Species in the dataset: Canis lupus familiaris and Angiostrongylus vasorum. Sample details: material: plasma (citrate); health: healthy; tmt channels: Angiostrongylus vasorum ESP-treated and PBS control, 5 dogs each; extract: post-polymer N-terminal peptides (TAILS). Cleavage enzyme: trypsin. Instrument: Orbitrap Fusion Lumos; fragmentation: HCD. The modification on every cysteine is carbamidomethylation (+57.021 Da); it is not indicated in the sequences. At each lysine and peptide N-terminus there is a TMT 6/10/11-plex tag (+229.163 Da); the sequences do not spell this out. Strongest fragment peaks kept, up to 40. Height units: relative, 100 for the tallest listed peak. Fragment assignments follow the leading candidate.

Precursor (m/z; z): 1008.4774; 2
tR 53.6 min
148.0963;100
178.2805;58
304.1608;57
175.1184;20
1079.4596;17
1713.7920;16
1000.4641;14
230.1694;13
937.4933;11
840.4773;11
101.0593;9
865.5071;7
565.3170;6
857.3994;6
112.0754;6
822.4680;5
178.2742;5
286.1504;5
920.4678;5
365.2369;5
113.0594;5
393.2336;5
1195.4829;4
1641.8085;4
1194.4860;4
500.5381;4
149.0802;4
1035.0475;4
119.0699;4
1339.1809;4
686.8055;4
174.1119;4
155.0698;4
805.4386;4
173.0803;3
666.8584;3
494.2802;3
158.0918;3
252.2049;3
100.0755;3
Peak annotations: y1 +R = 175.1184 | y2 +E = 304.1608 | y8 = 1079.4596 | y9 +D = 1194.4860 | b1 +Y = 393.2336 | b2 +T = 494.2802 | b3 +A = 565.3170 | b5 +TR = 822.4680 | b6 +D = 937.4933 | y1-NH3 = 158.0918 | y2-H2O = 286.1504 | b5-NH3 = 805.4386 | b6-NH3 = 920.4678 | a1 = 365.2369 | whole tag = 230.1694 | y9 iso1 = 1195.4829
ID: YTATRDNCCILDER (0.99)
Chemical formula: C79[13C]4H135N24[15N]O29S2 | Calculated mass: 2014.9404 Da | Precursor mass error: -0.1 ppm | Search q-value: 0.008 | From protein: Fibrinogen gamma chain (FGG, P12800) | Order not fixed by the main ion series: T4-R5, N7-D12